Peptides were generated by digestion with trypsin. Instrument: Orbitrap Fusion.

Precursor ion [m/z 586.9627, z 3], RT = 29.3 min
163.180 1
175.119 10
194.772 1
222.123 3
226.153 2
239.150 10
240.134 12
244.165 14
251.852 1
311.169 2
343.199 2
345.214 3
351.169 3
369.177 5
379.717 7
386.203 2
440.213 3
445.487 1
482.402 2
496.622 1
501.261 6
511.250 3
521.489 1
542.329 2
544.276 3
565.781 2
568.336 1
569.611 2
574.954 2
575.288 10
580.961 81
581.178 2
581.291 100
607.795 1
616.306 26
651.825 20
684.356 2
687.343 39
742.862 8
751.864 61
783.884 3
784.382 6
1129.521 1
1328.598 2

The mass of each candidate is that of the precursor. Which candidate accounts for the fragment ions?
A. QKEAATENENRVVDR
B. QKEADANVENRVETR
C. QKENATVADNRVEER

The answer is A. The b and y ion matches total 9 for A, 5 for B and 5 for C.

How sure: 99%
Peak labels: 175.119 (y1); 239.150 (b2-H2O); 240.134 (b2-NH3); 369.177 (b3-NH3); 379.717 (y6++); 386.203 (b3); 440.213 (b4-NH3); 501.261 (y8++); 511.250 (b5-NH3); 544.276 (y14+++); 565.781 (y9++); 580.961 (prec-H2O+++); 581.291 (prec-NH3+++); 607.795 (y10-NH3++); 616.306 (y10++); 651.825 (y11++); 687.343 (y12++); 742.862 (y13-H2O++); 751.864 (y13++); 783.884 (b14-H2O++); 784.382 (b14-H2O++ 13C)